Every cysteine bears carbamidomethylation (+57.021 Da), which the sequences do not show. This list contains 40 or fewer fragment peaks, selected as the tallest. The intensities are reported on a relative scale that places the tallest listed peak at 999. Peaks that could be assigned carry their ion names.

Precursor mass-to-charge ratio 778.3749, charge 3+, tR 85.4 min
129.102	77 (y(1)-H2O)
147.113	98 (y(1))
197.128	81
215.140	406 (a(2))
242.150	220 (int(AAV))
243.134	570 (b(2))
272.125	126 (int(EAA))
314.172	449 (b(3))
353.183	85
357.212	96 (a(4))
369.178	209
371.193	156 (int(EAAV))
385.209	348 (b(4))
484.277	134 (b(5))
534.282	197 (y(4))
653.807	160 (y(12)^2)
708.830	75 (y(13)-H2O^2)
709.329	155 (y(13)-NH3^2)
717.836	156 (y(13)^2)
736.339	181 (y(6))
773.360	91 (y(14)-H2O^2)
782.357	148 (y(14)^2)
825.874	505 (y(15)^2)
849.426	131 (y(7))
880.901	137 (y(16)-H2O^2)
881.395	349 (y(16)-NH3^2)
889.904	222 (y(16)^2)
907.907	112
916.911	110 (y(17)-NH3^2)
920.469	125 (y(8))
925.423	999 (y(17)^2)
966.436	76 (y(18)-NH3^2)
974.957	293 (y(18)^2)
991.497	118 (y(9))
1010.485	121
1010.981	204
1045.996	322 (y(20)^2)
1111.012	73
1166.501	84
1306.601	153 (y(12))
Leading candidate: LEAAVAQSEQQ(deam)GEAALSDARCK (probable)
Chemical formula: C94H157N29O38S
Theoretical neutral mass: 2332.0965 Da
Matched intensity: 88%

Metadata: The sample was obtained from Homo sapiens. The sample: material: colorectal tissue, microdissected cells (FFPE); clinical group: cancer. Proteolytic enzyme: trypsin. The technique used to fragment the peptides was HCD.